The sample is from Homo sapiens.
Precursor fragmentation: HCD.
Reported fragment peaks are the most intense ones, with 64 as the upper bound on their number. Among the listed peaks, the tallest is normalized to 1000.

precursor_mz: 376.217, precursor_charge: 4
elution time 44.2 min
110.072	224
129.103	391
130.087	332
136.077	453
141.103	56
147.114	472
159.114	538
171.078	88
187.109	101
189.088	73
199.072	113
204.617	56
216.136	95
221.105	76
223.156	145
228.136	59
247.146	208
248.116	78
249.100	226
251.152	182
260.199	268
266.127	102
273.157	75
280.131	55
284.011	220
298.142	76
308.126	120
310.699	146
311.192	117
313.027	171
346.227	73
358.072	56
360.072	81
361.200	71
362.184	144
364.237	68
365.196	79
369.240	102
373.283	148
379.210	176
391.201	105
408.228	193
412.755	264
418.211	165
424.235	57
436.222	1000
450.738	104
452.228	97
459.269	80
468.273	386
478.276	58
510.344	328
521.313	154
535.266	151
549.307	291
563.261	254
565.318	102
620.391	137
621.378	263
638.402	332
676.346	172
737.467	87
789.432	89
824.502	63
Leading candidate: KSGYIESVQHILK (secure, 99%)
PTMs: none
Elemental formula: C68H112N18O20
Matched intensity: 70%
Bonds covered: 11 of 12
Protein match: Mitochondrial genome maintenance exonuclease 1 (MGME1, Q9BQP7)
Organism: Homo sapiens
Observed mass: 1500.839 Da
Order taken from the database: K1-S2
Fragment ions: 147.114: y1, 260.199: y2, 373.283: y3, 510.344: y4, 638.402: y5, 737.467: y6, 369.240: y6++, 824.502: y7, 412.755: y7++, 216.136: b2, 273.157: b3, 436.222: b4, 549.307: b5, 129.103: y1-H2O, 130.087: y1-NH3, 621.378: y5-NH3, 311.192: y5-NH3++, 468.273: y8-H2O++, 418.211: b4-H2O, 408.228: a4, 521.313: a5, 159.114: int(SV-CO), 187.109: int(SV), 223.156: int(HI-CO), 228.136: int(VQ), 251.152: int(HI), 266.127: int(QH), 308.126: int(SGY), 364.237: int(HIL), 365.196: int(VQH), 379.210: int(QHI), 452.228: int(SVQH), 110.072: immonium H, 136.077: immonium Y